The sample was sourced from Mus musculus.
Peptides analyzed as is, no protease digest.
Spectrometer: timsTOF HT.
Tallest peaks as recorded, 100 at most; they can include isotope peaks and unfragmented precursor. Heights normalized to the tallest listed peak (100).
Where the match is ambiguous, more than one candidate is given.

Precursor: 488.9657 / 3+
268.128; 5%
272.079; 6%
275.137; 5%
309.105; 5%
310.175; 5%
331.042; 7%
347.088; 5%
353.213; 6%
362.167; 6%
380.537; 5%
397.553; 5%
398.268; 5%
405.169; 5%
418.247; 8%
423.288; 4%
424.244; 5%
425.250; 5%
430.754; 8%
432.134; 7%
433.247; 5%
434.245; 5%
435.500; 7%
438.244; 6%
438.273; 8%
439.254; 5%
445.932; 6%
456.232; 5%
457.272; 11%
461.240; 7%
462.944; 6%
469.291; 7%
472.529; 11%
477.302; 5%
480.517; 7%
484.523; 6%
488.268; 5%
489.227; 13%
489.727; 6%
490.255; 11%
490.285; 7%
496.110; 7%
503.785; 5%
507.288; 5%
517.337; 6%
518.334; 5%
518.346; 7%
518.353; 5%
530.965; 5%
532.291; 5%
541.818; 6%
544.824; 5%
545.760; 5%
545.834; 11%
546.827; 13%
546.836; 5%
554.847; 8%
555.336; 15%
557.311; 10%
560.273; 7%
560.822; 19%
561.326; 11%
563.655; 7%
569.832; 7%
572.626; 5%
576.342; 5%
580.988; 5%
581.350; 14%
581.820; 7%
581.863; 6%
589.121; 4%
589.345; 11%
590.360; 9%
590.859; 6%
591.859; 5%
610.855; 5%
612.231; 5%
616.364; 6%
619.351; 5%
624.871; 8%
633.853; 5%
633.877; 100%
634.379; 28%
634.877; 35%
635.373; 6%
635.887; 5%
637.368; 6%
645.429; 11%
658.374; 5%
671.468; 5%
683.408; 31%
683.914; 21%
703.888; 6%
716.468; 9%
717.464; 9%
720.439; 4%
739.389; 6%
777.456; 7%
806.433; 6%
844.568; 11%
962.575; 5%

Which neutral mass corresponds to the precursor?
Multiplying (m/z − 1.00728) by 3 gives a neutral mass of 1463.875 Da.

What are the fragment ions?
y4 517.337
y5 +K 645.429
y6 +A 716.468
y7 +K 844.568
y9(2+) +TY 554.847
y10(2+) +A 590.360
y11(2+) +S 633.877
y12(2+) +V 683.408
y9-H2O(2+) 545.834
y10-H2O(2+) 581.350
y11-H2O(2+) 624.871
y10(2+) iso1 590.859
y11(2+) iso1 634.379
y11(2+) iso2 634.877
y11(2+) iso3 635.373
y12(2+) iso1 683.914

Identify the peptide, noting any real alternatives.
VVSATYKAKKEIK (confidence 99%)

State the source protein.
Growth arrest-specific protein 2 (Gas2, P11862), residues 302 to 314.

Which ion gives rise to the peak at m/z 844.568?
m/z 844.568 = y7; the last 7 residues (KAKKEIK), charge 1+.

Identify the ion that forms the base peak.
The signal at m/z 633.877 corresponds to y11(2+), namely the last 11 residues (SATYKAKKEIK), charge 2+.